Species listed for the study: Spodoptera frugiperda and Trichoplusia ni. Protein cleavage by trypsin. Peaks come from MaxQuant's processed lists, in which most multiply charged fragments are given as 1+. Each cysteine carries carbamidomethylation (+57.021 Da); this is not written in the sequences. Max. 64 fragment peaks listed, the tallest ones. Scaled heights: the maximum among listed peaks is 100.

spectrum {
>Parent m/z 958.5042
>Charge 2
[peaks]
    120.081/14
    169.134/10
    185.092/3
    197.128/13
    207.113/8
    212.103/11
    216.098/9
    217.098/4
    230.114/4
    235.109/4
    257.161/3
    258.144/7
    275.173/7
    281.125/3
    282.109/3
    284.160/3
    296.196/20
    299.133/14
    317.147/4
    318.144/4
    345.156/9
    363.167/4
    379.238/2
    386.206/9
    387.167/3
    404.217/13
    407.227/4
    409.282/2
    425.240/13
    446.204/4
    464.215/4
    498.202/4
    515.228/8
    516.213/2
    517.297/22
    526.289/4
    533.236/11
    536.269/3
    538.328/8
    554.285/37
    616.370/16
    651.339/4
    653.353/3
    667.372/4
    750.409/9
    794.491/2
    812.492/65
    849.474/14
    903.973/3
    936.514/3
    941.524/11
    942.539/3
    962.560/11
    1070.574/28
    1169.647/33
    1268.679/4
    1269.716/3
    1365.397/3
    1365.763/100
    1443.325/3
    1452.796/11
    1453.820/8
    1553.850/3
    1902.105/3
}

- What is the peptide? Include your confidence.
  1. FSQTSPVVEEPVVIEQK [confident]

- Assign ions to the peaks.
  275.173 → y2
404.217 → y3
517.297 → y4
616.370 → y5
812.492 → y7
941.524 → y8
1070.574 → y9
1169.647 → y10
1365.763 → y12
1452.796 → y13
1553.850 → y14
235.109 → b2
363.167 → b3
464.215 → b4
257.161 → y2-18
258.144 → y2-17
386.206 → y3-18
794.491 → y7-18
217.098 → b2-18
345.156 → b3-18
446.204 → b4-18
533.236 → b5-18
207.113 → a2
169.134 → internal PV-28
185.092 → internal SP
197.128 → internal PV
212.103 → internal QT-18
216.098 → internal SQ
230.114 → internal QT
284.160 → internal SPV
296.196 → internal PVV
299.133 → internal SQT-18
317.147 → internal SQT
409.282 → internal PVVI
425.240 → internal PVVE
538.328 → internal PVVIE
554.285 → internal PVVEE
651.339 → internal PVVEEP
120.081 → imm(F)

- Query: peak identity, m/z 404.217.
  You are looking at y3 at m/z 404.217, which corresponds to the last 3 residues (EQK), charge 1+.

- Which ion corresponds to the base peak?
  That peak, m/z 1365.763, is y12: the last 12 residues (PVVEEPVVIEQK), charge 1+.

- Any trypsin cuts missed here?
  Missed cleavages: none.

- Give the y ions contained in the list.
  y2, y3, y4, y5, y7, y8, y9, y10, y12, y13 and y14.